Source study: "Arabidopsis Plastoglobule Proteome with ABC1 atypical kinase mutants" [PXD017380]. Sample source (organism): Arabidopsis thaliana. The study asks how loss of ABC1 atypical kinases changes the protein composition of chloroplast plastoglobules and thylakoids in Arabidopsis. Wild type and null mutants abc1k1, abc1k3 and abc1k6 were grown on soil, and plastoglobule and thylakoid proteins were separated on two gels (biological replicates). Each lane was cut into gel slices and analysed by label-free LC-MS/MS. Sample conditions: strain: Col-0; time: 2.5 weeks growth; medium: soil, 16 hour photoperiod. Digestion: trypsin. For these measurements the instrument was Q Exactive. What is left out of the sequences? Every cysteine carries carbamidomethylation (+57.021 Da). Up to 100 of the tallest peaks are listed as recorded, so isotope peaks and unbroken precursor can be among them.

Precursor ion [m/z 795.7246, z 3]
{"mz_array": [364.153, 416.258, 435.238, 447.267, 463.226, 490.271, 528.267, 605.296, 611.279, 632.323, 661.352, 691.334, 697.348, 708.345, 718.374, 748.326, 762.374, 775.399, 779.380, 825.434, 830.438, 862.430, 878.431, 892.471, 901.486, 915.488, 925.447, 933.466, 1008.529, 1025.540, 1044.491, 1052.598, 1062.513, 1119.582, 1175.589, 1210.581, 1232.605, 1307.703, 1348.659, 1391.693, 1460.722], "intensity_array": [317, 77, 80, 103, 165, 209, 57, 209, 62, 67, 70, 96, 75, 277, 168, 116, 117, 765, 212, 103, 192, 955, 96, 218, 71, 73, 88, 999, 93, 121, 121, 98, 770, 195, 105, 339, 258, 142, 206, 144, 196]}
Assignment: YEAVIDAYLDGLEASGLDDLSR
How sure: secure, 99%
Alternatives: none
Formula: C104H161N25O39; Theoretical neutral mass: 2384.1384 Da; Error: +5.7 ppm; Explained intensity: 67%; Cleavages seen: 14 of 21; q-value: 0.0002; Order not fixed by the main ion series: Y1-A3, I5-D6, L9-D10, D19-R22
Ion assignments:
364.153: b3
463.226: b4
490.271: y4
605.296: y5
691.334: b6
718.374: y6
762.374: b7
775.399: y7
862.430: y8
925.447: b8
933.466: y9
1044.491: y10-18
1062.513: y10
1175.589: y11
1210.581: b11
1232.605: y12
1460.722: y14